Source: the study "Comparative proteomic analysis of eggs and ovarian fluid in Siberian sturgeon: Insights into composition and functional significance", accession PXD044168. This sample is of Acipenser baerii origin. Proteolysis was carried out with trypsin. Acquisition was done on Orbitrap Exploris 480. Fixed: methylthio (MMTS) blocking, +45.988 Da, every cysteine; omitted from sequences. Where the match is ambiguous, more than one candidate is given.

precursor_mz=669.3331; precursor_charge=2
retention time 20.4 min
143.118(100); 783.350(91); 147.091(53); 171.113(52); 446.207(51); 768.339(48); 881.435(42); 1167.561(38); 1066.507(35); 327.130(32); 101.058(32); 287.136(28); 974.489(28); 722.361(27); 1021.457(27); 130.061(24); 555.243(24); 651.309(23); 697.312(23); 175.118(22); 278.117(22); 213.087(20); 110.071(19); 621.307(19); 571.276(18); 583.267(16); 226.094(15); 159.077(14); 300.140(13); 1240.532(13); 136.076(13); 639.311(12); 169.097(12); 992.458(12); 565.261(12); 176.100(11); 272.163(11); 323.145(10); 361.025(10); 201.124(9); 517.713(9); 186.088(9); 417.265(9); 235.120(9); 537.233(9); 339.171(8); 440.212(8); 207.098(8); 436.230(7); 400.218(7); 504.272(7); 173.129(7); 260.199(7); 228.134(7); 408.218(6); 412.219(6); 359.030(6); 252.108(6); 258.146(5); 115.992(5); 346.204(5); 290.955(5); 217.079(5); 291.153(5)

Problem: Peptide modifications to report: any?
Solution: No modifications to list.

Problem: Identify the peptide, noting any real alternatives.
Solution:
  AVTGQLANHPAMQ, near certain, 99%

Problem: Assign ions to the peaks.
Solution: {"278.117": "y2", "446.207": "y4", "583.267": "y5", "697.312": "y6", "768.339": "y7", "881.435": "y8", "1066.507": "y10", "1167.561": "y11", "171.113": "b2", "272.163": "b3", "992.458": "y9-NH3", "440.212": "b5-NH3", "143.118": "a2", "258.146": "internal-VTG", "287.136": "internal-TGQ", "300.140": "internal-PAM", "323.145": "internal-ANH", "400.218": "internal-TGQL", "436.230": "internal-LANH", "110.071": "imm(H)"}

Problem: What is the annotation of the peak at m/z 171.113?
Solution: Ion: b2. m/z: 171.113. Corresponds to the first 2 residues (AV), charge 1+.

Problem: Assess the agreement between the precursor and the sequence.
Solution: Since the calculated m/z is 669.3352, the error works out to -3.1 ppm.